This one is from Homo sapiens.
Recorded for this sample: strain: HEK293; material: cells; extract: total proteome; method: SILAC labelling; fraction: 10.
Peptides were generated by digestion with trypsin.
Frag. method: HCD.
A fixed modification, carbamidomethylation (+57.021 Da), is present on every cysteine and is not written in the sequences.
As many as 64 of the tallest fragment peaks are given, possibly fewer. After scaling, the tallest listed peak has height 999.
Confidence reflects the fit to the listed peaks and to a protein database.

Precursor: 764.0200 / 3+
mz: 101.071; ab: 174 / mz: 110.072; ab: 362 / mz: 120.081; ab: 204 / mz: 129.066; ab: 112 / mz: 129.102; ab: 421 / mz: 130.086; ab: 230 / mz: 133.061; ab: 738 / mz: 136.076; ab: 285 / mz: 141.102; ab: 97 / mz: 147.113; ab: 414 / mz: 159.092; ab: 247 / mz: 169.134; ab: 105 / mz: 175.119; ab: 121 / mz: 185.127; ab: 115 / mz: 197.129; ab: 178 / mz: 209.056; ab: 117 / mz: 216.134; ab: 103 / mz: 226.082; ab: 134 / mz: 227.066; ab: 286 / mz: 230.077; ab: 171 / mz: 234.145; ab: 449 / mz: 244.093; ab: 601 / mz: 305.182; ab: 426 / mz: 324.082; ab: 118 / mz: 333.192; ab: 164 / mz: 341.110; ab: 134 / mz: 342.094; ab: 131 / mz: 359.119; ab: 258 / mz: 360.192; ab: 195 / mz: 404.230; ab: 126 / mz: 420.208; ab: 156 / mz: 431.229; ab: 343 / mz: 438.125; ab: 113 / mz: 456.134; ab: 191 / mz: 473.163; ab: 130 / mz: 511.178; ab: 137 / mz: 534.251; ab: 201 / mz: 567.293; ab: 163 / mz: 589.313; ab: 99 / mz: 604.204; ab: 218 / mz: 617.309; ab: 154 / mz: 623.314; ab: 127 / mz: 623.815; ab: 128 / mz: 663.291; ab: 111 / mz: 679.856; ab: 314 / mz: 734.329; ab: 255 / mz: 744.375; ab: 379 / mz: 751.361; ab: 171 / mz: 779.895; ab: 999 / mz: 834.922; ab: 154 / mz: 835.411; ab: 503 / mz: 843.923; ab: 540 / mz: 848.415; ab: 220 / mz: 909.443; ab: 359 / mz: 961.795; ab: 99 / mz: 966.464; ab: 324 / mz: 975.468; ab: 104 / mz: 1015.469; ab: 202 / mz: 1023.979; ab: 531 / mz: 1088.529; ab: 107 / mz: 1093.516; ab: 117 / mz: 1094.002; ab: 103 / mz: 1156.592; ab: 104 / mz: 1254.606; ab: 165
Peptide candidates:
#1 DQDNMQAELNRLQAENDASK: confident, 99%
Organism: Homo sapiens
Assigned peaks:
Q immonium	101.07
y1-H2O	129.10
y1-NH3	130.09
y1	147.11
y2-H2O	216.13
b2-H2O	226.08
b2-NH3	227.07
int(DN)	230.08
y2	234.15
b2	244.09
y3	305.18
b3-H2O	341.11
b3-NH3	342.09
b3	359.12
y4	420.21
b4-NH3	456.13
b4	473.16
y5	534.25
b5	604.20
y11^2	623.31
y11^2 M+1	623.82
y6	663.29
y12^2	679.86
y7	734.33
y13^2	744.38
y14^2	779.90
y15-H2O^2	834.92
y15-NH3^2	835.41
y15^2	843.92
y16^2	909.44
y17^2	966.46
y9	975.47
y18-NH3^2	1015.47
y18^2	1023.98